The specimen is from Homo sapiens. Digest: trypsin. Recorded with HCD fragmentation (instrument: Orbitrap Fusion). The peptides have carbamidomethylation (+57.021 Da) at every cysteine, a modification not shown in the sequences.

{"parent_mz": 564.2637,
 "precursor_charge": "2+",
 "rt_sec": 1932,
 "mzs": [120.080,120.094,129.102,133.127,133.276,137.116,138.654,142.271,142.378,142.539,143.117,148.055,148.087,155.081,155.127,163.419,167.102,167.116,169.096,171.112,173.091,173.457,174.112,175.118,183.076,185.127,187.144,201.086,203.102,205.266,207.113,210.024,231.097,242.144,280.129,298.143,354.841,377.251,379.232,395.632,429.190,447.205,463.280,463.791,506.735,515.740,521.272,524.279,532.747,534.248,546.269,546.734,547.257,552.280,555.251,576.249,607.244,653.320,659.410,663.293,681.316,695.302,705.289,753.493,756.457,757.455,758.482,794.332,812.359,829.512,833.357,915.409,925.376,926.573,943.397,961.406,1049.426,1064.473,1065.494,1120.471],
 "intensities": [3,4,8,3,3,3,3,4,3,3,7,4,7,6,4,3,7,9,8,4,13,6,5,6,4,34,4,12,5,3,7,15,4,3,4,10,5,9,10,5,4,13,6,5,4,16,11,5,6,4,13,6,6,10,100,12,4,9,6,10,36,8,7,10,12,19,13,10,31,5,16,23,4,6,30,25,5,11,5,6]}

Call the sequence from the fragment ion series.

Since the precursor at m/z 564.2637 has charge 2+, its neutral mass is 1126.513 Da.

y-ion series, C-terminus onward, starting at 19.018 (water plus a proton):
y1 185.127: +166.109 = R(+10.01)
y3 447.205: +262.078 = a mass that would fit D + F, or D + M(+15.99), or M + M
y4 576.249: +129.044 = E
y5 705.289: +129.040 = E
y6 833.357: +128.068 = Q
y7 961.406: +128.049 = Q
Interval from the last y ion to the full peptide (MH+): 166.11 = R(+10.01)

b ladder (N-terminus first), start = proton (1.007):
b? 552.280: +551.273 = an open gap
b? 681.316: +129.036 = E
b? 812.359: +131.043 = M
b? 943.397: +131.038 = M
What remains between the final b ion and the whole peptide (MH+, less water)? 166.11 = R(+10.01)

The matching sequence is R[Label:13C(6)15N(4)]QQEEMMR[Label:13C(6)15N(4)], which has a calculated mass of 1126.513 Da.

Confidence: near certain
What each peak is: 185.127 -> y1, 447.205 -> y3, 576.249 -> y4, 705.289 -> y5, 833.357 -> y6, 961.406 -> y7, 552.280 -> b4, 681.316 -> b5, 812.359 -> b6, 943.397 -> b7, 167.116 -> y1-H2O, 925.376 -> b7-H2O, 524.279 -> a4, 653.320 -> a5, 555.251 -> prec-H2O++